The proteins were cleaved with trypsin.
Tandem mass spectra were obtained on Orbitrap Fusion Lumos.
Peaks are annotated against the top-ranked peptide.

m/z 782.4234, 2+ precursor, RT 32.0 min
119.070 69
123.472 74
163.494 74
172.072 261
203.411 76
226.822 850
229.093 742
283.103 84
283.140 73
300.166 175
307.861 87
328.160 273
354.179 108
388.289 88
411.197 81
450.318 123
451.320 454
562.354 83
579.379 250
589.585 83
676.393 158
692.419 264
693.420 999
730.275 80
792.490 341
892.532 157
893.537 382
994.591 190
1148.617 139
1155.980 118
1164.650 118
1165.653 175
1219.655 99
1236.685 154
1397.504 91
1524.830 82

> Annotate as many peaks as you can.
451.320,y1 +K(tmtpro)
579.379,y2 +Q
693.420,y3 +N
792.490,y4 +V
893.537,y5 +T
994.591,y6 +T
1165.653,y8 +GN
1236.685,y9 +A
172.072,b2 +NG
229.093,b3 +G
328.160,b4 +V
562.354,y2-17
676.393,y3-17
1148.617,y8-17
1219.655,y9-17
300.166,a4

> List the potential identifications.
NGGVAGNTTVNQK(tmtpro) [99%]

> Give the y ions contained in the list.
y1, y2, y3, y4, y5, y6, y8 and y9.

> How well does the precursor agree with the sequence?
With a calculated m/z of 782.4241, the error comes to -0.9 ppm.

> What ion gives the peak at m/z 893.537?
The ion at m/z 893.537 is y5, corresponding to the last 5 residues (TVNQK), charge 1+.